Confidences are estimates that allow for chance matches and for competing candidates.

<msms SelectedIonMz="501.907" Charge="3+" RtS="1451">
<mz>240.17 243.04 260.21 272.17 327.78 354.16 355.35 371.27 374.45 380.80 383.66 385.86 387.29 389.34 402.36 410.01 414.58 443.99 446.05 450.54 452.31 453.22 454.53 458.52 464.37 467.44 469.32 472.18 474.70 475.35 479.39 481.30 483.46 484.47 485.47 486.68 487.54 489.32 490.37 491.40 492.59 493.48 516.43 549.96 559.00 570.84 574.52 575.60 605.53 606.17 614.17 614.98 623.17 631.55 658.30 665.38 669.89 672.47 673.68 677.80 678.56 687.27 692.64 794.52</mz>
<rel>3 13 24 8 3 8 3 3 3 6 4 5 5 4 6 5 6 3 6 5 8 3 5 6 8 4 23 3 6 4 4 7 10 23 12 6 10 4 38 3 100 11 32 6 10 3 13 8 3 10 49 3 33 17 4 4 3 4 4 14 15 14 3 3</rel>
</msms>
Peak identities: y2 or b2 at 260.21 | y3 at 389.34 | y9++ at 559.00 | y10++ or b10++ at 623.17 | b5 at 631.55 | b11-H2O++ or y11-H2O++ at 677.80 | y11++ or b11++ at 687.27
Candidate: MQQENMKPQEQL
P(correct): 40%
Other contenders: none of these, probability 60%

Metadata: Taxon: Homo sapiens. The sample was digested using trypsin. Acquired on LTQ Orbitrap with CID. MS2 resolution: low (0.5 m/z tolerance).